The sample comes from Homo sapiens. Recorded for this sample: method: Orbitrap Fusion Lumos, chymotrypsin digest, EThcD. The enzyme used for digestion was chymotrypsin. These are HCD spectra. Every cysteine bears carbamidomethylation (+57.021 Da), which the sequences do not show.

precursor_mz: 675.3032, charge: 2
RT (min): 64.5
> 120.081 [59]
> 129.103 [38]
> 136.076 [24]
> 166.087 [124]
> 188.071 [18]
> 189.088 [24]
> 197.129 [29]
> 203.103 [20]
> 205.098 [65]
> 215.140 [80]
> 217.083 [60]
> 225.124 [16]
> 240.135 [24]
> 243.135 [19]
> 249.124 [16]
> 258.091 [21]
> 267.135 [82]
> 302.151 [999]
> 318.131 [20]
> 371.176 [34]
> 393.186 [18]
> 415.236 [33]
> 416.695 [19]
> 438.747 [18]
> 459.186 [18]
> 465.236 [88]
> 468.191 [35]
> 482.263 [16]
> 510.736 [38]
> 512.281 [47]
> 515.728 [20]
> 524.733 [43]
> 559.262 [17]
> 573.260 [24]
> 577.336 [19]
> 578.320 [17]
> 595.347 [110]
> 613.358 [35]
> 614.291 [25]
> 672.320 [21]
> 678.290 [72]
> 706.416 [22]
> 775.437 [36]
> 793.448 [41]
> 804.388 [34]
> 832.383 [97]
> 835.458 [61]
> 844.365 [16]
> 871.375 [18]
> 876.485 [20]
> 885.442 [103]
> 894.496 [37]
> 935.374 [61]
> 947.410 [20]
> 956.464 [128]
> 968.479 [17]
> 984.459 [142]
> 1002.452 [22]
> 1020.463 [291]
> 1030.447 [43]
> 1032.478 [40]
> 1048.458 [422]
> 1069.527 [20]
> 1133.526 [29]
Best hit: TDTM(ox)GRPCLPW, 0.99
Molecular formula: C57H88N16O18S2
Calculated mass: 1348.5904 Da
Intensity explained: 64%
Backbone bonds with an ion: 7 of 10
Source protein: Urokinase-type plasminogen activator (PLAU, P00749)
Protein positions: 84-94
Stretches of unproven order: T1-D2, G5-R6, P7-C8
Fragment ions:
302.151,y2
1048.458,b9
1020.463,a9
984.459,b9-CH4SO
885.442,y7
678.290,b6
205.098,y1
935.374,b8
217.083,b2
524.733,b9²⁺
1030.447,b9-H2O
1032.478,y8
468.191,b8²⁺
371.176,int(PCL)
415.236,y3
1133.526,y9
614.291,b6-CH4SO
189.088,a2
573.260,b10²⁺
258.091,int(PC)
672.320,y5
515.728,b9-H2O²⁺
1069.527,y9-CH4SO
318.131,b3
871.375,b8-CH4SO
459.186,b8-H2O²⁺
968.479,y8-CH4SO